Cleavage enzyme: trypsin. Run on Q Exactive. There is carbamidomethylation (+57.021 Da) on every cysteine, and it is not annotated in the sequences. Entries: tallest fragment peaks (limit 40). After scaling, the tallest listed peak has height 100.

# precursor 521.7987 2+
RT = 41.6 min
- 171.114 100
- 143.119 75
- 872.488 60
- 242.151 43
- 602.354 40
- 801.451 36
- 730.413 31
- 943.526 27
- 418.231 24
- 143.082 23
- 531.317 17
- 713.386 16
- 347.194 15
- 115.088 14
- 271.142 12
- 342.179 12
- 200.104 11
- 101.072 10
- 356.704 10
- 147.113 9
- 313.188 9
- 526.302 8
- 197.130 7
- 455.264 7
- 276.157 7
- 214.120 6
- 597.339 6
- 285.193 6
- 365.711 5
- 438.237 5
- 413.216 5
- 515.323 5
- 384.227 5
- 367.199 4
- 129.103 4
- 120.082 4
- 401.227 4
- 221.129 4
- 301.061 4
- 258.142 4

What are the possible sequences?
1. VAAAQALAAEK - 0.99

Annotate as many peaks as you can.
ion	m/z
imm. Q	101.07
internal AA-CO	115.09
y1-H2O	129.10
internal AA	143.08
a2	143.12
y1	147.11
b2	171.11
internal AQ	200.10
internal AAA	214.12
b3	242.15
internal AAQ	271.14
y2	276.16
a4	285.19
b4	313.19
internal AAAQ	342.18
y3	347.19
y7-H2O²⁺	356.70
y7²⁺	365.71
internal AQAL	384.23
y8²⁺	401.23
y4	418.23
y5	531.32
y6	602.35
y7-NH3	713.39
y7	730.41
y8	801.45
y9	872.49
y10	943.53

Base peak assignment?
That peak, m/z 171.114, is b2: the first 2 residues (VA), charge 1+.

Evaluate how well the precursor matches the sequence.
The mass error is +0.9 ppm, as the calculated m/z is 521.7982.

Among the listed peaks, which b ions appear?
b2, b3 and b4.

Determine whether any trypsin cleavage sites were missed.
Missed sites: 0.